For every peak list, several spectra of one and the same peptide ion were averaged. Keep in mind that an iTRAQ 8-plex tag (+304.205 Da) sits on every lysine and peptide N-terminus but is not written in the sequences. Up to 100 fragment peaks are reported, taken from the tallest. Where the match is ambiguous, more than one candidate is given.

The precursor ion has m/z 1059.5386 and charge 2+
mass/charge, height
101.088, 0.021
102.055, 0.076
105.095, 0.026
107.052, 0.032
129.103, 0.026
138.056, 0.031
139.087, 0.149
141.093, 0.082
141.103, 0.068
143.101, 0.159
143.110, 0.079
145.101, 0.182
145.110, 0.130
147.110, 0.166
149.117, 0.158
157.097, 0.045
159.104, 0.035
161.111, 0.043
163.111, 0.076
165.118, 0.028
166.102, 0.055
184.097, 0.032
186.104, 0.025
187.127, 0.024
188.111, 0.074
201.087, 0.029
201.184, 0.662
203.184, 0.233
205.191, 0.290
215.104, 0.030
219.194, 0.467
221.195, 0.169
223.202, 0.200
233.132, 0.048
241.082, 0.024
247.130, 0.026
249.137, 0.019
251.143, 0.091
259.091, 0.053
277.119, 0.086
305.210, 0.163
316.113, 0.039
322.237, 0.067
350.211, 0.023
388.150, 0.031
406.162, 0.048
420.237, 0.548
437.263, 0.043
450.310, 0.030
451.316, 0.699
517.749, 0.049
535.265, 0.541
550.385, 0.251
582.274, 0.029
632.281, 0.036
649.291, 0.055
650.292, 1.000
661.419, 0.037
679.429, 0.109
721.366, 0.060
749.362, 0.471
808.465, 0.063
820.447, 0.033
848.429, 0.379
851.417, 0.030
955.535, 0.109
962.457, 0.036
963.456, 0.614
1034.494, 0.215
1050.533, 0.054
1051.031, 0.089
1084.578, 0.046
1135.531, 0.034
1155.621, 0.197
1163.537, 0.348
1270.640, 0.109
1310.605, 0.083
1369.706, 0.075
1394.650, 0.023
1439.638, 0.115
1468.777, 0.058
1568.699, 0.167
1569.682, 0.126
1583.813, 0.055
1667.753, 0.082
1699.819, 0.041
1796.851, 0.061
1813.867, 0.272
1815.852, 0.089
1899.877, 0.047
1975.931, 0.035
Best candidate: DDDVVDAEFEEVK - firm, 99%
PTMs: only the fixed ones | Chemical formula: C78[13C]14H144N20[15N]2O34 | Bond coverage: 12 of 12 | Source protein: Chaperone protein DnaK (dnaK, P0A6Y8) | Organism: Escherichia coli | Residues whose order the peaks leave open: none
What each peak is: 102.055: immonium E | 201.087: internal AE | 215.104: internal DV | 241.082: internal EE-H2O | 259.091: internal EE | 277.119: internal EF | 305.210: whole tag | 316.113: internal DAE | 388.150: internal EFE-H2O | 406.162: internal EFE | 420.237: b(1) | 451.316: y(1) | 535.265: b(2) | 550.385: y(2) | 632.281: b(3)-H2O | 650.292: b(3) | 661.419: y(3)-H2O | 679.429: y(3) | 721.366: a(4) | 749.362: b(4) | 808.465: y(4) | 848.429: b(5) | 955.535: y(5) | 963.456: b(6) | 1034.494: b(7) | 1050.533: parent-H2O^2 | 1051.031: parent-NH3^2 | 1084.578: y(6) | 1135.531: a(8) | 1155.621: y(7) | 1163.537: b(8) | 1270.640: y(8) | 1310.605: b(9) | 1369.706: y(9) | 1439.638: b(10) | 1468.777: y(10) | 1568.699: b(11) | 1569.682: b(11) iso1 | 1583.813: y(11) | 1667.753: b(12)

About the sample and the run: Sample origin: Escherichia coli. Peptides were fragmented with HCD.